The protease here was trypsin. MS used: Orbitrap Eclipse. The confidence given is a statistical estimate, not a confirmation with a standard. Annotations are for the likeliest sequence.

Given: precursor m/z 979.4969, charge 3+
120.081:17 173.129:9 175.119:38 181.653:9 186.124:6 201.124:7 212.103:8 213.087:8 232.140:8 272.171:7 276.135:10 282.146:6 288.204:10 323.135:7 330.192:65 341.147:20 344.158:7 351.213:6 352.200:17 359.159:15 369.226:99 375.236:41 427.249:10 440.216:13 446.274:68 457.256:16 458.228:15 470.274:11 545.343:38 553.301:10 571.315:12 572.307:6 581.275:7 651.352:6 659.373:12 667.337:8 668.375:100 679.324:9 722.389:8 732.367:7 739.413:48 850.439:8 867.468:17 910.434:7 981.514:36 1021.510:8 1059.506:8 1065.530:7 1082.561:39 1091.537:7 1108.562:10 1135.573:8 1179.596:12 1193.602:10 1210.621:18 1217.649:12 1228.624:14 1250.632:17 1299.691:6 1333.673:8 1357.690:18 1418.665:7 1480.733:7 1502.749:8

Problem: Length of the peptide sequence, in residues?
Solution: A total of 27 residues.

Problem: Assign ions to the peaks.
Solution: 175.12 = y1 +R, 272.17 = y2 +P, 369.23 = y3 +P, 470.27 = y4 +T, 668.38 = y6 +PT, 739.41 = y7 +A, 867.47 = y8 +Q, 981.51 = y9 +N, 1082.56 = y10 +T, 1210.62 = y11 +Q, 1357.69 = y12 +F, 359.16 = b3 +ETQ, 458.23 = b4 +V, 571.32 = b5 +I, 1108.56 = b10, 1179.60 = b11 +A, 1250.63 = b12 +A, 1480.73 = b14 +TE, 351.21 = y3-H2O, 352.20 = y3-NH3, 651.35 = y6-NH3, 722.39 = y7-NH3, 850.44 = y8-NH3, 1065.53 = y10-NH3, 1193.60 = y11-NH3, 213.09 = b2-H2O, 341.15 = b3-H2O, 440.22 = b4-H2O, 553.30 = b5-H2O, 1091.54 = b10-NH3, 1333.67 = b13-H2O, 667.34 = b13-H2O++, 173.13 = internal VT-CO, 201.12 = internal VT, 276.14 = internal FQ, 344.16 = internal QTN, 120.08 = immonium F

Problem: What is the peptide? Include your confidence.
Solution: ETQVIVTAHEAATEVFQTNQAPTTPPR
Match confidence: very high
Runners-up: none

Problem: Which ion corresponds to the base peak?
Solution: The peak at m/z 668.375 comes from y6, that is, the last 6 residues (PTTPPR), charge 1+.